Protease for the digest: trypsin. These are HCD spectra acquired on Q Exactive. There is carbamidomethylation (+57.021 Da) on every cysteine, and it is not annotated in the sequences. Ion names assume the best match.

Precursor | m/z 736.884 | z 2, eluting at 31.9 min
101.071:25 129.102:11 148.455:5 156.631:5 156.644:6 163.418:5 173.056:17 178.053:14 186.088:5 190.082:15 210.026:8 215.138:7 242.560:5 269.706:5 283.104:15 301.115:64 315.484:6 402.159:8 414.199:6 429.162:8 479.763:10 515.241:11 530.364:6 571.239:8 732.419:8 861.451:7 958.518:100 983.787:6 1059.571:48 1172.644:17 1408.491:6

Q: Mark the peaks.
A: 958.52 (y9) | 301.12 (b3) | 1059.57 (y10) | 101.07 (Q immonium) | 173.06 (b2) | 1172.64 (y11) | 283.10 (b3-H2O) | 129.10 (y1-H2O) | 515.24 (b5) | 479.76 (y9²⁺) | 732.42 (y7) | 429.16 (internal PESD) | 215.14 (internal IT) | 861.45 (y8) | 414.20 (b4) | 530.36 (y5) | 186.09 (internal GQ)

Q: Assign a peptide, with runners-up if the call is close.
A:
* DGQITPESDAALKK, probability 99%

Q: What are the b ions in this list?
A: b2, b3, b4 and b5.